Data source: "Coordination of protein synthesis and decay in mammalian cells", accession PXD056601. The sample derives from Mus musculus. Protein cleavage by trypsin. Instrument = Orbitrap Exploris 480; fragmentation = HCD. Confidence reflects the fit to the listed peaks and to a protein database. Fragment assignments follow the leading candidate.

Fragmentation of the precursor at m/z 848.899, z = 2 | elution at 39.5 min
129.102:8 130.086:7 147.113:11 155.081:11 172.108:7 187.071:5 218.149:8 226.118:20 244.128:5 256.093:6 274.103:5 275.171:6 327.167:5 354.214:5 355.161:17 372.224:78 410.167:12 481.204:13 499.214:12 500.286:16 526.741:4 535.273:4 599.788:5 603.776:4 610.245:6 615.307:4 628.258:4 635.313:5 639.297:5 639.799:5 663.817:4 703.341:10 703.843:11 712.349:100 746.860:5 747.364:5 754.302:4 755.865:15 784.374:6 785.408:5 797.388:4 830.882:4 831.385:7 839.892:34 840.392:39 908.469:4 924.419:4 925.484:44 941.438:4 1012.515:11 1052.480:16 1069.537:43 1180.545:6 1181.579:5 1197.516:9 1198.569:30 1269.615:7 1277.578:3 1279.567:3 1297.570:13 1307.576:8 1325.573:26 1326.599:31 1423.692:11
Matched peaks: 129.102 y_1-H2O; 130.086 y_1-NH3; 147.113 y_1; 155.081 int. PG; 187.071 b_2; 218.149 y_2; 226.118 int. PGA; 256.093 b_3-H2O; 274.103 b_3; 275.171 y_3; 354.214 y_4-H2O; 355.161 int. PGAE; 372.224 y_4; 410.167 b_5-H2O; 481.204 b_6-H2O; 499.214 b_6; 500.286 y_6; 535.273 y_12^2+; 599.788 y_13^2+; 610.245 b_7-H2O; 615.307 y_7; 628.258 b_7; 635.313 y_14^2+; 663.817 y_15^2+; 703.341 y_16-H2O^2+; 703.843 y_16-H2O^2+ isotope; 712.349 y_16^2+; 746.860 y_17-H2O^2+; 747.364 y_17-H2O^2+ isotope; 754.302 b_9-H2O; 755.865 y_17^2+; 784.374 y_18^2+; 839.892 precursor-H2O^2+; 840.392 precursor-H2O^2+ isotope; 925.484 y_10; 1012.515 y_11; 1069.537 y_12; 1197.516 b_13; 1198.569 y_13; 1269.615 y_14; 1297.570 a_15; 1325.573 b_15; 1423.692 y_16
ID: EGSPGAEGSPGRDGAPGAK
Probability: 0.99
Lower-ranked matches: none in contention
Modified residues: none | Bond coverage: 15 of 18 | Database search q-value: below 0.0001 | Protein match: Collagen alpha-1(I) chain (Col1a1, P11087) | Protein positions: 1004-1022 | Taxon: Mus musculus | Neutral mass: 1695.783 Da | Order not shown by the fragments: P10-R12, G14-A15